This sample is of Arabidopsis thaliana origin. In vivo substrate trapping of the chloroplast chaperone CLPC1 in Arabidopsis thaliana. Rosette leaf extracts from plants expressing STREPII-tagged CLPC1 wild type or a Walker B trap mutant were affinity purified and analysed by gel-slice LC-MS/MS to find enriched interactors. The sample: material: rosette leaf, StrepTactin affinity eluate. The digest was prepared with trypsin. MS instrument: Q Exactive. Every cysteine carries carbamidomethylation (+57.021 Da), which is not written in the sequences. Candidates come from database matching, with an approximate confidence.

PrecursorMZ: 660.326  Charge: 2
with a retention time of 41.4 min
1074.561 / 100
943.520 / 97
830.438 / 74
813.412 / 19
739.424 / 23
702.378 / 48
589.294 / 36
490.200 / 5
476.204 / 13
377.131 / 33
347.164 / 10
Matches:
- NMMLQILEDGR | very high
PTMs: none
Monoisotopic mass: 1318.6373 Da
Explained intensity: 91%
Cleavages seen: 6 of 10
Precursor neutral mass: 1318.637 Da
Peptide ends: one end was not made by the enzyme
Residues whose order the peaks leave open: N1-M2, L7-E8, D9-R11
Peaks accounted for:
y9 1074.56
y8 943.52
y7 830.44
y6 702.38
y5 589.29
b3 377.13
y7-NH3 813.41
y3 347.16